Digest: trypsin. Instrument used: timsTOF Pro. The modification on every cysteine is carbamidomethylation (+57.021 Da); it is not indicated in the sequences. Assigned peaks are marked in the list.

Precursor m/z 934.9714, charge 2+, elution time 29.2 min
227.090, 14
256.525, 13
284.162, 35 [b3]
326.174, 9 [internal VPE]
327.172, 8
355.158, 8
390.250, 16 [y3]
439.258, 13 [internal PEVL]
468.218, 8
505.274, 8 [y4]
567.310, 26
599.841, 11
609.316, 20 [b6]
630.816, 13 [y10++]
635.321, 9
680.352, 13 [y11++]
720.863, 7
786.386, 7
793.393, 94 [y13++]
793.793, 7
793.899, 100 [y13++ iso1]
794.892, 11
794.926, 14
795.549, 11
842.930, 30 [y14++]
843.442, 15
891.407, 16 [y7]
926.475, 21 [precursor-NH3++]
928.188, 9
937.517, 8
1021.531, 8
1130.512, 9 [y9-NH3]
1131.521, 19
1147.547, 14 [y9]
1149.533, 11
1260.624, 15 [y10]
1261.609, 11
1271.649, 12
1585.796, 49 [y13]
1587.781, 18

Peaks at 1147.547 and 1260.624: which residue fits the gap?
A residue mass of 113.084, that of leucine or isoleucine (L/I), matches the observed gap of 113.077.

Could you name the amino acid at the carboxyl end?
Lysine, symbol K.

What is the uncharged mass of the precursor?
From (m/z − 1.00728) × 2 we get 1867.928 Da.

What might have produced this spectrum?
[Acetyl]-AAVPEVLQQQEEDRSK 99%

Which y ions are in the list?
y3, y4, y7, y9, y10, y11, y13 and y14.